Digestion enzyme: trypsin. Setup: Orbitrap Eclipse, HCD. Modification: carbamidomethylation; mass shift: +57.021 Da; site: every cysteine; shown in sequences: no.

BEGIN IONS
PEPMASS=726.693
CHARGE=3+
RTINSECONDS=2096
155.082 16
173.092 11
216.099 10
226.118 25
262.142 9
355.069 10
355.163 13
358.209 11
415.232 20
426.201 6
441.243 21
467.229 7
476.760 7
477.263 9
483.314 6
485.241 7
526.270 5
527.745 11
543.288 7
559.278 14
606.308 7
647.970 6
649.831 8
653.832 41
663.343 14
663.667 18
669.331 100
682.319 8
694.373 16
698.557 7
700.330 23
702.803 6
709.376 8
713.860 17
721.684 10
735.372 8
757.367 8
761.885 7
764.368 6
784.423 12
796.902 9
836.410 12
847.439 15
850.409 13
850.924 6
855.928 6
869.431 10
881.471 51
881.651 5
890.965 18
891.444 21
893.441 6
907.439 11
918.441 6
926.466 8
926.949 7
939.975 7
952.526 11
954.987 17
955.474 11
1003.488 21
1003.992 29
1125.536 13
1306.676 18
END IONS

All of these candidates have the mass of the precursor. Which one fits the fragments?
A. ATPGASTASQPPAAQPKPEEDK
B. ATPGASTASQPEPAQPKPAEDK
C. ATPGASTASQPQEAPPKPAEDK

Result: C, ATPGASTASQPQEAPPKPAEDK.

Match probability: 0.99
Labelled peaks: {"155.082": "b2-H2O", "173.092": "b2", "216.099": "internal-GAS", "226.118": "internal-PGA", "262.142": "y2", "355.163": "internal-PQE", "426.201": "internal-PQEA", "441.243": "y8^2", "467.229": "b6-H2O", "476.760": "y9^2", "485.241": "b6", "559.278": "y5", "653.832": "y12^2", "784.423": "y7", "796.902": "y15^2", "847.439": "y16^2", "850.409": "b18-NH3^2", "881.471": "y8", "926.466": "y18^2", "952.526": "y9", "954.987": "y19^2", "1003.488": "y20^2", "1003.992": "y20^2 iso1", "1306.676": "y12"}